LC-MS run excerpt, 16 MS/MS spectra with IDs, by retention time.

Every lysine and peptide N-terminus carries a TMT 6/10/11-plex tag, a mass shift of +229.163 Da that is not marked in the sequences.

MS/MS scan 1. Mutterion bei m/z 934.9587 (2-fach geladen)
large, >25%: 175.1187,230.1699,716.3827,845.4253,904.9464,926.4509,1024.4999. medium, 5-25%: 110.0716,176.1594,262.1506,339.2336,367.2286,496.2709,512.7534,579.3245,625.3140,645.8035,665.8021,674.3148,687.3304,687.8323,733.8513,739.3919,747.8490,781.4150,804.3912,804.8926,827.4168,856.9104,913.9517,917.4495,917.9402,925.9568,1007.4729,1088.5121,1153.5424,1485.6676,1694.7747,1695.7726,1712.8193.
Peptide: HEERQDEHGFISR
Est. probability: 99%
Backbone bonds with an ion: 11 of 12
Residues the ladder does not order: Q5-D6
Annotation: 110.0716 (H immonium) | 175.1187 (y1) | 230.1699 (tag ion) | 262.1506 (y2) | 339.2336 (a1) | 367.2286 (b1) | 496.2709 (b2) | 512.7534 (b6++) | 579.3245 (y5) | 625.3140 (b3) | 645.8035 (b8++) | 665.8021 (b9-NH3++) | 674.3148 (b9++) | 687.3304 (y11++) | 687.8323 (y11++ 13C) | 716.3827 (y6) | 747.8490 (b10++) | 781.4150 (b4) | 804.3912 (b11++) | 804.8926 (b11++ 13C) | 827.4168 (y7-H2O) | 845.4253 (y7) | 925.9568 (prec-H2O++) | 926.4509 (prec-NH3++) | 1007.4729 (b6-NH3) | 1024.4999 (b6) | 1088.5121 (y9) | 1153.5424 (b7) | 1485.6676 (y12-NH3)

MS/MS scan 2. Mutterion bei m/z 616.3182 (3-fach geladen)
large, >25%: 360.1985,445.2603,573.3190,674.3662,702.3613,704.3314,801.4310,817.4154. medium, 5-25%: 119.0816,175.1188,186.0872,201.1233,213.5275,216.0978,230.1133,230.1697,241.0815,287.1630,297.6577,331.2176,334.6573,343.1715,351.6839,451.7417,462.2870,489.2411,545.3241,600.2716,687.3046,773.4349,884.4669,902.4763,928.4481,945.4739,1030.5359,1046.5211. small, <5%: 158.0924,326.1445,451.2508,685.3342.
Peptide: TNQEVTQISQEGQR
Est. probability: 99%
Backbone bonds with an ion: 11 of 13
Residues the ladder does not order: S9-Q10, G12-Q13
Annotation: 158.0924 (y1-NH3) | 175.1188 (y1) | 186.0872 (int. GQ) | 201.1233 (int. VT) | 216.0978 (int. SQ) | 230.1133 (int. TQ) | 230.1697 (tag ion) | 331.2176 (b1) | 343.1715 (y3-NH3) | 360.1985 (y3) | 445.2603 (b2) | 489.2411 (y4) | 545.3241 (a3) | 573.3190 (b3) | 600.2716 (y5-NH3) | 674.3662 (a4) | 685.3342 (b4-NH3) | 687.3046 (y6-NH3) | 702.3613 (b4) | 704.3314 (y6) | 773.4349 (a5) | 801.4310 (b5) | 817.4154 (y7) | 884.4669 (b6-H2O) | 902.4763 (b6) | 928.4481 (y8-NH3) | 945.4739 (y8) | 1030.5359 (b7) | 1046.5211 (y9)

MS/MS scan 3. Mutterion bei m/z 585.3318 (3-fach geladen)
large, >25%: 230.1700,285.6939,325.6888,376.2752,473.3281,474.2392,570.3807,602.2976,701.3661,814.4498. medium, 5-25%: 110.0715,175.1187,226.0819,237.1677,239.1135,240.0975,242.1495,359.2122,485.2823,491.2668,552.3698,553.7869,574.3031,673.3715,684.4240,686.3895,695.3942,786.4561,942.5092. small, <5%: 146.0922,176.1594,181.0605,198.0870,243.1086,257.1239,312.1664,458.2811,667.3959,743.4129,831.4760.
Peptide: EDQVLQQNPPK
Est. probability: 99%
Backbone bonds with an ion: 10 of 10
Residues the ladder does not order: none
Annotation: 230.1700 (tag ion) | 237.1677 (y2++) | 242.1495 (int. LQ) | 243.1086 (int. QN) | 257.1239 (int. QQ) | 285.6939 (y3++) | 359.2122 (b1) | 376.2752 (y1) | 473.3281 (y2) | 474.2392 (b2) | 552.3698 (y3-H2O) | 570.3807 (y3) | 574.3031 (a3) | 602.2976 (b3) | 667.3959 (y4-NH3) | 673.3715 (a4) | 684.4240 (y4) | 701.3661 (b4) | 786.4561 (a5) | 814.4498 (b5) | 942.5092 (b6)

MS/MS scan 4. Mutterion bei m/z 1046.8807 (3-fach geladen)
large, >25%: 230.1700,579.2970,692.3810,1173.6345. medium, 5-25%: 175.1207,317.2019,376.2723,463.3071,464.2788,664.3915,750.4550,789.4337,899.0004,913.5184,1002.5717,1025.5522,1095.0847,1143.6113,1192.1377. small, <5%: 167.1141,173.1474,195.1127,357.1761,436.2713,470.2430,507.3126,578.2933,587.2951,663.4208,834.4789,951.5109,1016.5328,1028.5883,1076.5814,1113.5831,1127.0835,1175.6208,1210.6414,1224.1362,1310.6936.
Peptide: SFDIPPPPM(+15.99)DEKHPYYSSISK
Est. probability: 99%
Backbone bonds with an ion: 15 of 20
Residues the ladder does not order: F2-D3, P7-D10, S18-I19
Annotation: 195.1127 (int. PP) | 230.1700 (tag ion) | 317.2019 (b1) | 376.2723 (y1) | 436.2713 (a2) | 463.3071 (y2) | 579.2970 (b3) | 663.4208 (y4) | 692.3810 (b4) | 750.4550 (y5) | 789.4337 (b5) | 834.4789 (y10++) | 899.0004 (y11++) | 913.5184 (y6) | 1025.5522 (prec-CH4SO+++) | 1076.5814 (y7) | 1095.0847 (y15-CH4SO++) | 1127.0835 (y15++) | 1143.6113 (y16-CH4SO++) | 1173.6345 (y8) | 1175.6208 (y16++) | 1192.1377 (y17-CH4SO++) | 1224.1362 (y17++) | 1310.6936 (y9)

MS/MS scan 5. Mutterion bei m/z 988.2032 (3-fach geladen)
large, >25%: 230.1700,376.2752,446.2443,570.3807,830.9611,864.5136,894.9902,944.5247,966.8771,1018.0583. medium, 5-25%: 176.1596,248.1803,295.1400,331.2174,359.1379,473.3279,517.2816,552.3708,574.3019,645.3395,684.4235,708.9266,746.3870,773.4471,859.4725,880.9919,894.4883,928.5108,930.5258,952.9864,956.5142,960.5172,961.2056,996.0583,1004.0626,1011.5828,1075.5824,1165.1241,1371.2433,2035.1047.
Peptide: TDAGATLTVKEDQVFPM(+15.99)NPPK
Est. probability: 99%
Backbone bonds with an ion: 18 of 20
Residues the ladder does not order: V9-K10, P16-M17
Annotation: 230.1700 (tag ion) | 331.2174 (b1) | 359.1379 (int. PM(+15.99)N) | 376.2752 (y1) | 446.2443 (b2) | 473.3279 (y2) | 517.2816 (b3) | 552.3708 (y3-H2O) | 570.3807 (y3) | 574.3019 (b4) | 645.3395 (b5) | 684.4235 (y4) | 708.9266 (b10++) | 746.3870 (b6) | 773.4471 (b11++) | 830.9611 (b12++) | 859.4725 (b7) | 864.5136 (y6-CH4SO) | 894.9902 (b13++) | 928.5108 (y6) | 944.5247 (b14++) | 960.5172 (b8) | 966.8771 (prec-CH4SO+++) | 1011.5828 (y7-CH4SO) | 1018.0583 (b15++) | 1075.5824 (y7) | 2035.1047 (b15)

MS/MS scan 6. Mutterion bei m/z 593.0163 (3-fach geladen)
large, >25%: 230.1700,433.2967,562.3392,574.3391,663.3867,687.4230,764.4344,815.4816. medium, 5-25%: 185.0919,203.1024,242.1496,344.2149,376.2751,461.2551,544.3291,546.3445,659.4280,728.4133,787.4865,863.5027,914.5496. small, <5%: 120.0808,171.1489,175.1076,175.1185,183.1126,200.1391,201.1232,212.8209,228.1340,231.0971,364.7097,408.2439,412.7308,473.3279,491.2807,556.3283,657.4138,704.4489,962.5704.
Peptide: SGSLIQVVTTEGK
Est. probability: 99%
Backbone bonds with an ion: 10 of 12
Residues the ladder does not order: S1-S3
Annotation: 175.1076 (int. TT-CO) | 183.1126 (int. SL-H2O) | 185.0919 (int. TT-H2O) | 200.1391 (int. QV-CO) | 201.1232 (int. SL) | 203.1024 (int. TT) | 228.1340 (int. QV) | 230.1700 (tag ion) | 231.0971 (int. TE) | 242.1496 (int. IQ) | 376.2751 (y1) | 433.2967 (y2) | 461.2551 (b3) | 544.3291 (y3-H2O) | 546.3445 (a4) | 556.3283 (b4-H2O) | 562.3392 (y3) | 574.3391 (b4) | 659.4280 (a5) | 663.3867 (y4) | 687.4230 (b5) | 764.4344 (y5) | 787.4865 (a6) | 815.4816 (b6) | 863.5027 (y6) | 914.5496 (b7) | 962.5704 (y7)

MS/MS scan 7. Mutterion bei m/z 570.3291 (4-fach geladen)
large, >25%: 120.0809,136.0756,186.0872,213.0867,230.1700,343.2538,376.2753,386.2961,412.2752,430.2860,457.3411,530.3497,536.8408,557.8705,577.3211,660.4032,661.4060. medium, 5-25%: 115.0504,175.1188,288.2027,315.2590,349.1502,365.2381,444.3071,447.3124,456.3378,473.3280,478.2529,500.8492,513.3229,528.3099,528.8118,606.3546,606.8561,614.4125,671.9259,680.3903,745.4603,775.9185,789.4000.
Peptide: ISM(+15.99)PDFDLNLKGPK
Est. probability: 99%
Backbone bonds with an ion: 12 of 13
Residues the ladder does not order: P4-D5
Annotation: 120.0809 (F immonium) | 230.1700 (tag ion) | 315.2590 (a1) | 343.2538 (b1) | 376.2753 (y1) | 412.2752 (b2-H2O) | 430.2860 (b2) | 444.3071 (y4++) | 473.3280 (y2) | 500.8492 (y5++) | 513.3229 (y3-NH3) | 530.3497 (y3) | 557.8705 (y6++) | 577.3211 (b3) | 614.4125 (y7++) | 671.9259 (y8++) | 745.4603 (y9++) | 789.4000 (b5)

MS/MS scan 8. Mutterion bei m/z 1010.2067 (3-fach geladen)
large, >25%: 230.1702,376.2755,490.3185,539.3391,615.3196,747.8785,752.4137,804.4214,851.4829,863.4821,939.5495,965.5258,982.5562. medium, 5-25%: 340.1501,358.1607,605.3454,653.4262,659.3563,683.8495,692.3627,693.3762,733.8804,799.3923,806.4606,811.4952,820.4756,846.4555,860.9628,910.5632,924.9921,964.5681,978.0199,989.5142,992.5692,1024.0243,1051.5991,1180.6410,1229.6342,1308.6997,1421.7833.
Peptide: SNIDRLEGDHQLLQESLVFDNK
Est. probability: 99%
Backbone bonds with an ion: 14 of 21
Residues the ladder does not order: S1-D4, R5-D9
Annotation: 230.1702 (tag ion) | 376.2755 (y1) | 490.3185 (y2) | 605.3454 (y3) | 615.3196 (b9++) | 659.3563 (b4) | 683.8495 (b10++) | 747.8785 (b11++) | 752.4137 (y4) | 804.4214 (b12++) | 851.4829 (y5) | 860.9628 (b13++) | 924.9921 (b14++) | 964.5681 (y6) | 989.5142 (b15++) | 1024.0243 (b16-H2O++) | 1051.5991 (y7) | 1180.6410 (y8) | 1229.6342 (b9) | 1308.6997 (y9) | 1421.7833 (y10)

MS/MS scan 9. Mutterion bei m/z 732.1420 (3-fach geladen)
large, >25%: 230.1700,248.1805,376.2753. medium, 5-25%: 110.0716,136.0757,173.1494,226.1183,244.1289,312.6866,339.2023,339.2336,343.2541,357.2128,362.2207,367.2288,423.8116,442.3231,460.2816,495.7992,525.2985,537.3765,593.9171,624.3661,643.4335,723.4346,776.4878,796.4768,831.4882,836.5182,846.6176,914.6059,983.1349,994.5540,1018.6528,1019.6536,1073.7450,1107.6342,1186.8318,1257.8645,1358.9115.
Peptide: HGTVVLTALGGILKK
Est. probability: 99%
Backbone bonds with an ion: 10 of 14
Residues the ladder does not order: G2-T3, G10-I12, L13-K14
Annotation: 110.0716 (H immonium) | 230.1700 (tag ion) | 312.6866 (b4++) | 339.2336 (a1) | 357.2128 (int. GTVV) | 362.2207 (b5++) | 367.2288 (b1) | 376.2753 (y1) | 423.8116 (y3++) | 460.2816 (b7-H2O++) | 495.7992 (b8-H2O++) | 525.2985 (b3) | 537.3765 (y6++) | 593.9171 (y7++) | 624.3661 (b4) | 723.4346 (b5) | 836.5182 (b6) | 846.6176 (y3) | 914.6059 (y14++) | 1073.7450 (y6) | 1186.8318 (y7) | 1257.8645 (y8) | 1358.9115 (y9)

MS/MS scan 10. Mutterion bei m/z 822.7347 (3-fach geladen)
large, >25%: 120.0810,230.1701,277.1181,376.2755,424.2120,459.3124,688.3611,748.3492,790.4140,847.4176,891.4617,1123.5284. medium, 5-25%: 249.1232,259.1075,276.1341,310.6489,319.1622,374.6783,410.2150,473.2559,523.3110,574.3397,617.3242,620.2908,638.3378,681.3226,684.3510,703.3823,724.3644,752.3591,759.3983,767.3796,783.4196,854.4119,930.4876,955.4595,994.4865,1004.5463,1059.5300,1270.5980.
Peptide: ENM(+15.99)QVFEFQLTSEDM(+15.99)K
Est. probability: 99%
Backbone bonds with an ion: 13 of 15
Residues the ladder does not order: E1-N2, Q9-L10
Annotation: 120.0810 (F immonium) | 230.1701 (tag ion) | 249.1232 (int. FE-CO) | 259.1075 (int. FE-H2O) | 276.1341 (int. FQ) | 277.1181 (int. FE) | 376.2755 (y1) | 459.3124 (y2-CH4SO) | 473.2559 (b2) | 523.3110 (y2) | 574.3397 (y3-CH4SO) | 620.2908 (b3) | 638.3378 (y3) | 684.3510 (b4-CH4SO) | 703.3823 (y4-CH4SO) | 748.3492 (b4) | 767.3796 (y4) | 783.4196 (b5-CH4SO) | 790.4140 (y5-CH4SO) | 847.4176 (b5) | 854.4119 (y5) | 891.4617 (y6-CH4SO) | 930.4876 (b6-CH4SO) | 955.4595 (y6) | 994.4865 (b6) | 1004.5463 (y7-CH4SO) | 1059.5300 (b7-CH4SO) | 1123.5284 (b7) | 1270.5980 (b8)

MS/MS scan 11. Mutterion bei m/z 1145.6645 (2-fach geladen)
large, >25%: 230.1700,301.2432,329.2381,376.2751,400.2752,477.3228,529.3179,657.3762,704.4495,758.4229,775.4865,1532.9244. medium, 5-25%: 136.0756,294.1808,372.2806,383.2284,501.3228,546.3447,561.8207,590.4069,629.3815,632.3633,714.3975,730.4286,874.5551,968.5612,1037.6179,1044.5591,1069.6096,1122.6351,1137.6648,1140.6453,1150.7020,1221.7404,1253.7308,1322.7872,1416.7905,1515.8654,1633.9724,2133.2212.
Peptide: VAEQTPLTALYVANLTK
Est. probability: 99%
Backbone bonds with an ion: 15 of 16
Residues the ladder does not order: P6-L7
Annotation: 136.0756 (Y immonium) | 230.1700 (tag ion) | 301.2432 (a1) | 329.2381 (b1) | 372.2806 (a2) | 376.2751 (y1) | 383.2284 (int. PLTA) | 400.2752 (b2) | 477.3228 (y2) | 501.3228 (a3) | 529.3179 (b3) | 590.4069 (y3) | 629.3815 (a4) | 657.3762 (b4) | 704.4495 (y4) | 730.4286 (a5) | 758.4229 (b5) | 775.4865 (y5) | 874.5551 (y6) | 968.5612 (b7) | 1037.6179 (y7) | 1069.6096 (b8) | 1122.6351 (b9-H2O) | 1140.6453 (b9) | 1150.7020 (y8) | 1221.7404 (y9) | 1253.7308 (b10) | 1322.7872 (y10) | 1416.7905 (b11) | 1515.8654 (b12) | 1532.9244 (y12) | 1633.9724 (y13)

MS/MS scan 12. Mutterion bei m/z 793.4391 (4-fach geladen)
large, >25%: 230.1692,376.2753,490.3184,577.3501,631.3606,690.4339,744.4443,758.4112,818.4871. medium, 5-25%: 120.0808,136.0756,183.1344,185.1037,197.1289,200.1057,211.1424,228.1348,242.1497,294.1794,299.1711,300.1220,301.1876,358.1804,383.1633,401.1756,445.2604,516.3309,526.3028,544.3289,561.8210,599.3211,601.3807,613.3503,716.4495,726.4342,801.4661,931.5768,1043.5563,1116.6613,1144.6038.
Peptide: TNVSIPSDTPIM(+15.99)LQAQINALQISNK
Est. probability: 99%
Backbone bonds with an ion: 13 of 24
Residues the ladder does not order: T1-N2, P6-D8, P10-I17, N18-A19
Annotation: 211.1424 (int. IP) | 228.1348 (int. IN) | 230.1692 (tag ion) | 242.1497 (int. LQ) | 299.1711 (int. INA) | 358.1804 (int. PIM(+15.99)) | 376.2753 (y1) | 445.2604 (b2) | 490.3184 (y2) | 516.3309 (a3) | 544.3289 (b3) | 577.3501 (y3) | 599.3211 (int. PIM(+15.99)LQ) | 613.3503 (b4-H2O) | 631.3606 (b4) | 690.4339 (y4) | 716.4495 (a5) | 726.4342 (b5-H2O) | 744.4443 (b5) | 801.4661 (y5-NH3) | 818.4871 (y5) | 931.5768 (y6) | 1043.5563 (b8) | 1116.6613 (y8) | 1144.6038 (b9)

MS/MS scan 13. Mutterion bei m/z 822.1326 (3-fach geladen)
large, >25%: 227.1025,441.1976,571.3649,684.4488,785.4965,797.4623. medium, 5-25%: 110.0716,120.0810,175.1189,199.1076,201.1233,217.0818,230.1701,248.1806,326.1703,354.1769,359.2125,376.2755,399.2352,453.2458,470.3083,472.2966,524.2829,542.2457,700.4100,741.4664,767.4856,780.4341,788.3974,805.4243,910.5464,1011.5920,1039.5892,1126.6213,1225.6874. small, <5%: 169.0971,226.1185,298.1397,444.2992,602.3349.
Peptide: ELVITPEVDLSEIPGAQVAVR
Est. probability: 99%
Backbone bonds with an ion: 13 of 20
Residues the ladder does not order: P6-E7, V8-D9, G15-V20
Annotation: 175.1189 (y1) | 199.1076 (int. TP) | 201.1233 (int. LS) | 217.0818 (int. SE) | 226.1185 (int. PGA) | 227.1025 (int. PE) | 230.1701 (tag ion) | 326.1703 (int. PEV) | 354.1769 (int. PGAQ) | 359.2125 (b1) | 399.2352 (y8++) | 441.1976 (int. PEVD) | 453.2458 (int. PGAQV) | 472.2966 (b2) | 524.2829 (int. PGAQVA) | 571.3649 (b3) | 684.4488 (b4) | 700.4100 (y7) | 767.4856 (b5-H2O) | 780.4341 (y8-NH3) | 785.4965 (b5) | 797.4623 (y8) | 910.5464 (y9) | 1011.5920 (b7) | 1039.5892 (y10) | 1126.6213 (y11) | 1225.6874 (b9)

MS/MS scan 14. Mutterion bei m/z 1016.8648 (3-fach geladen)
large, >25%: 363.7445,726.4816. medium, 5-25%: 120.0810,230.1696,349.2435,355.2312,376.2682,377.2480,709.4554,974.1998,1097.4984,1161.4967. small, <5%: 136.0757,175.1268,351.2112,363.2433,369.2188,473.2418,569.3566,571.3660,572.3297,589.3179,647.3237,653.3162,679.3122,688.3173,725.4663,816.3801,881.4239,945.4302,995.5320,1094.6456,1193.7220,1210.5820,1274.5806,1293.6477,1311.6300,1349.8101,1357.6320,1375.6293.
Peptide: FM(+15.99)EYETDLTFIGVVGM(+15.99)LDPPRK
Est. probability: 90%
Backbone bonds with an ion: 7 of 21
Residues the ladder does not order: F1-E3, T6-D7, F10-D18, P19-K22
Annotation: 120.0810 (F immonium) | 136.0757 (Y immonium) | 230.1696 (tag ion) | 349.2435 (a1) | 351.2112 (int. PPR) | 355.2312 (y4-NH3++) | 363.7445 (y4++) | 589.3179 (b3-CH4SO) | 653.3162 (b3) | 709.4554 (y4-NH3) | 726.4816 (y4) | 816.3801 (b4) | 881.4239 (b5-CH4SO) | 945.4302 (b5) | 995.5320 (prec-CH4SO+++) | 1094.6456 (y8-CH4SO) | 1097.4984 (b7-CH4SO) | 1161.4967 (b7) | 1193.7220 (y9-CH4SO) | 1210.5820 (b8-CH4SO) | 1274.5806 (b8) | 1311.6300 (b9-CH4SO) | 1349.8101 (y11-CH4SO) | 1375.6293 (b9)

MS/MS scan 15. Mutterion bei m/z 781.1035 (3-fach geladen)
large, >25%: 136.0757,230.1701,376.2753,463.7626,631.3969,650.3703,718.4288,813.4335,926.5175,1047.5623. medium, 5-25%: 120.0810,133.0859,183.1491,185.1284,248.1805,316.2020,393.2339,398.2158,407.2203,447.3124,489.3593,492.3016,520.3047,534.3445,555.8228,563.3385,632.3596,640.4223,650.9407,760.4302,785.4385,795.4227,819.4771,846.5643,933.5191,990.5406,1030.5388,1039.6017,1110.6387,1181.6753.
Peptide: YVASYLLAALGGNTSPSAK
Est. probability: 99%
Backbone bonds with an ion: 18 of 18
Residues the ladder does not order: none
Annotation: 136.0757 (Y immonium) | 185.1284 (int. LA) | 230.1701 (tag ion) | 316.2020 (y4++) | 376.2753 (y1) | 393.2339 (b1) | 447.3124 (y2) | 492.3016 (b2) | 534.3445 (y3) | 563.3385 (b3) | 631.3969 (y4) | 632.3596 (b4-H2O) | 650.3703 (b4) | 718.4288 (y5) | 785.4385 (a5) | 795.4227 (b5-H2O) | 813.4335 (b5) | 819.4771 (y6) | 926.5175 (b6) | 933.5191 (y7) | 990.5406 (y8) | 1030.5388 (y9-NH3) | 1039.6017 (b7) | 1047.5623 (y9) | 1110.6387 (b8) | 1181.6753 (b9)

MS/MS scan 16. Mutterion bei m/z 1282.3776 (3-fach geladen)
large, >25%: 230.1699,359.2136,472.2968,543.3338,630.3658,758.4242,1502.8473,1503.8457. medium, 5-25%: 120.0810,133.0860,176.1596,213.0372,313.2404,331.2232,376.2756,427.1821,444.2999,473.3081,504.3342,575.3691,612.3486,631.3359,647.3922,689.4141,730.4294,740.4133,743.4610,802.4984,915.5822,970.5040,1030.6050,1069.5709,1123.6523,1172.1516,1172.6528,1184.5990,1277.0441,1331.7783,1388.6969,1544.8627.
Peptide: ELASQPDVDGFLVGGASLKPEFVDIINAKQ
Est. probability: 99%
Backbone bonds with an ion: 16 of 29
Residues the ladder does not order: P6-D7, G10-F11, L12-K19, P20-V23, K29-Q30
Annotation: 120.0810 (F immonium) | 230.1699 (tag ion) | 359.2136 (b1) | 427.1821 (int. PDVD) | 444.2999 (a2) | 472.2968 (b2) | 504.3342 (y2) | 543.3338 (b3) | 575.3691 (y3) | 630.3658 (b4) | 689.4141 (y4) | 730.4294 (a5) | 740.4133 (b5-H2O) | 758.4242 (b5) | 802.4984 (y5) | 915.5822 (y6) | 970.5040 (b7) | 1030.6050 (y7) | 1069.5709 (b8) | 1172.1516 (b19++) | 1172.6528 (b19++ 13C) | 1184.5990 (b9) | 1388.6969 (b11) | 1502.8473 (y11) | 1503.8457 (y11 13C)

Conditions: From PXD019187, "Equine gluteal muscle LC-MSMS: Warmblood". The biological material was derived from Equus caballus. Snap-frozen gluteal muscle in RIPA buffer; FASP trypsin digest; C18 desalting; TMT10 labelling, pooled; OFFGEL fractionation into 12 fractions; EASY-nLC 1200 C18 nano-LC; Q Exactive HF-X, top 20 HCD. The sample: strain: Warmblood; material: gluteus medius muscle; mixed groups: myofibrillar myopathy and control horses in one TMT10 set; extract: RIPA buffer protein extract, tryptic peptides. Digestion of the proteins employed trypsin.